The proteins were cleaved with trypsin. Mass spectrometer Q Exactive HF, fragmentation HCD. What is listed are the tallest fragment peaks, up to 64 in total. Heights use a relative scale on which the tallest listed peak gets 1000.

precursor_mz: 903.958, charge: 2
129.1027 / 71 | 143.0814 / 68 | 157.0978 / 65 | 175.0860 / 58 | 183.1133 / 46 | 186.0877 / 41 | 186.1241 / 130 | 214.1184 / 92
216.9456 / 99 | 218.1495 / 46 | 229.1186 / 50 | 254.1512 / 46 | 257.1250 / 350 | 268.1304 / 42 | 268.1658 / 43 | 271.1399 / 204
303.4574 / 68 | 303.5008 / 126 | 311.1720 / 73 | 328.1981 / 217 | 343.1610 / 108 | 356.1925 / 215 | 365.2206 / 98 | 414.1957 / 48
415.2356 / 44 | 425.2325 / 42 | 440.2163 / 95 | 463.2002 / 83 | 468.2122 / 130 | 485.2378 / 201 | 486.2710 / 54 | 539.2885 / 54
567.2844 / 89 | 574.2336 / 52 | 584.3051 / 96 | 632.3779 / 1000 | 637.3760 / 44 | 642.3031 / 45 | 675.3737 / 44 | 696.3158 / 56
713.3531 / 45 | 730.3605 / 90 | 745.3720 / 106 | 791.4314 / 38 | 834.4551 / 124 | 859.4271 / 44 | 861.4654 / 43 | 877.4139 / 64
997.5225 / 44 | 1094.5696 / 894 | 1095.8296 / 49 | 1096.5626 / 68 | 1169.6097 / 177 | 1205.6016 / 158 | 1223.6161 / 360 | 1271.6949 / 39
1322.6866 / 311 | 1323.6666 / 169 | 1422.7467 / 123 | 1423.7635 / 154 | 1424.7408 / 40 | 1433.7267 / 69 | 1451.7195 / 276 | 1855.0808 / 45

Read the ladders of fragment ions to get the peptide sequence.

The precursor has m/z 903.958 and charge 2+, which gives a neutral mass of 1805.901 Da.

y ladder, starting at 19.018 for water plus a proton, read from the C-terminus:
y2 218.1495: +199.1317 = a gap, perhaps A + K
y3 365.2206: +147.0711 = F
y 632.3779: +267.1573 = a stretch that the mass alone does not identify
y 834.4551: +202.0772 = a gap, perhaps A + M, or C + V, or D + S, or T + T
y 997.5225: +163.0674 = Y
y 1094.5696: +97.0471 = P
y 1223.6161: +129.0465 = E
y 1322.6866: +99.0705 = V
y 1451.7195: +129.0329 = E
Intact peptide (MH+) less the final y ion: 355.19 = a stretch that the mass alone does not identify

The b ions, taken from the N-terminus, build up from a proton (1.007):
b2 143.0814: +142.0741 = a gap consistent with A + A
b3 257.1250: +114.0436 = N
b4 356.1925: +99.0675 = V
b5 485.2378: +129.0453 = E
b6 584.3051: +99.0673 = V
b7 713.3531: +129.0480 = E

Partial sequence: [142.0741]NVEVEPY[202.0772][267.1573]F[199.1317].

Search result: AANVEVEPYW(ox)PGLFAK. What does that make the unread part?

142.0741: AA, 142.074 by calculation
202.0772: W(ox), 202.074 by calculation
267.1573: PGL, 267.158 by calculation
199.1317: AK, 199.132 by calculation
The whole peptide comes to 1805.899 Da, against 1805.901 measured.

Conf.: strong, 90%
Explained peaks:
ion	m/z
y(1)-H2O	129.10
b(2)	143.08
AN internal	186.09
NV-CO internal	186.12
NV internal	214.12
y(2)	218.15
VE internal	229.12
b(3)	257.13
PGL internal	268.17
a(4)	328.20
NVE internal	343.16
b(4)	356.19
y(3)	365.22
PGLF internal	415.24
PYW(ox) internal	463.20
b(5)-NH3	468.21
b(5)	485.24
PGLFA internal	486.27
b(6)-NH3	567.28
b(6)	584.31
y(6)	632.38
b(7)-NH3	696.32
b(7)	713.35
PYW(ox)PGL internal	730.36
y(7)	834.46
y(15)-H2O^2+	859.43
y(8)	997.52
y(9)	1094.57
y(10)-H2O	1205.60
y(10)	1223.62
y(11)	1322.69
y(12)-H2O	1433.73
y(12)	1451.72